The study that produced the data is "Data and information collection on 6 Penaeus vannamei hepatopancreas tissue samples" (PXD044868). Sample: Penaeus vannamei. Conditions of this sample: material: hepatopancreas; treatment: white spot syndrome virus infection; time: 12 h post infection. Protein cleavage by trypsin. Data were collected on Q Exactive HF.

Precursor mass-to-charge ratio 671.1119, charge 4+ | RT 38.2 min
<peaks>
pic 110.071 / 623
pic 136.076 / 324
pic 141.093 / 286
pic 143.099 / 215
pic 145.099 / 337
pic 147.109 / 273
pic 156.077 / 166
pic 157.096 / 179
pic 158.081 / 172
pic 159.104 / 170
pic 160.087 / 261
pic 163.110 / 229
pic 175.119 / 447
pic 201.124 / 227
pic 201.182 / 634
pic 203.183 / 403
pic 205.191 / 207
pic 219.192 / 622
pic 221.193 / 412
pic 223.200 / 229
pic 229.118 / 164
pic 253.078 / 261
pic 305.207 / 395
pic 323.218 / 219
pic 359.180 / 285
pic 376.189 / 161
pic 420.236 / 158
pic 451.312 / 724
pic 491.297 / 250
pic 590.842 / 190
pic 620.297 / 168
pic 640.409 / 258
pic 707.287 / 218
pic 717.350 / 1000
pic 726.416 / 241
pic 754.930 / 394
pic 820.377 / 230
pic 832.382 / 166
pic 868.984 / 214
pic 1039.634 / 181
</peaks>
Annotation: 175.119 = y1+ | 620.297 = y5+ | 717.350 = y6+ | 359.180 = y6++ | 832.382 = y7+ | 491.297 = b3++ | 590.842 = b5++ | 726.416 = b8++ | 754.930 = b9++ | 868.984 = b11++
Ranking:
1. [iTRAQ8plex]-K[iTRAQ8plex]EDAQTGLGLDLDPEQTSR (prob. 0.99)
PTMs: an iTRAQ 8-plex tag on the N-terminus and an iTRAQ 8-plex tag on K1 | Elemental formula: C99[13C]14H189N31[15N]2O41 | Mass error: +2.1 ppm | Explained intensity: 27% | Bond coverage: 9 of 18 | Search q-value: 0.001 | Taxon: Penaeus vannamei | Precursor neutral mass: 2680.418 Da